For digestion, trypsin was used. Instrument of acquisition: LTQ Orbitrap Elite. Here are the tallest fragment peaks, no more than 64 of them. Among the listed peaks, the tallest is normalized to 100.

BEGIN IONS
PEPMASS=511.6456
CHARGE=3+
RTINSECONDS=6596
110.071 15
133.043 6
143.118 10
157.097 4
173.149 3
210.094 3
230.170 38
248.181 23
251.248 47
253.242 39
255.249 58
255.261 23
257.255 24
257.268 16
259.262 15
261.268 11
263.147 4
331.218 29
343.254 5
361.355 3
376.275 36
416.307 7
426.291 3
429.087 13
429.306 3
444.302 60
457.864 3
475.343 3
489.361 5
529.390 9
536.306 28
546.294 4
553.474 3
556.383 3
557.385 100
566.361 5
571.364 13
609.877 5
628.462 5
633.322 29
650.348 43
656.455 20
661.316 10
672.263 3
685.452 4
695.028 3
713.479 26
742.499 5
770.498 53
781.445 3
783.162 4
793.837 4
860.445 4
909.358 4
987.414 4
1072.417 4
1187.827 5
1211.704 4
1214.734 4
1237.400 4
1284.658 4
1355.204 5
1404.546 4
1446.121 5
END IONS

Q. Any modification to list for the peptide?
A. Yes. Modification entry: a TMT 6/10/11-plex tag on the N-terminus, carbamidomethylation on C9 and a TMT 6/10/11-plex tag on K10.

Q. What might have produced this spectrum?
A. (+229.16)-TILVGGINC(+57.02)K(+229.16)
Confidence: confident, 99%

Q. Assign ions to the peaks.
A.
557.385	b3
444.302	b2
770.498	b6
650.348	y3
230.170	whole tag
376.275	y1
633.322	y3-NH3
331.218	b1
536.306	y2
713.479	b5
656.455	b4
529.390	a3
416.307	a2
133.043	immonium C(cam)
742.499	a6
628.462	a4
860.445	y6-NH3
157.097	int(VG)
426.291	b2-H2O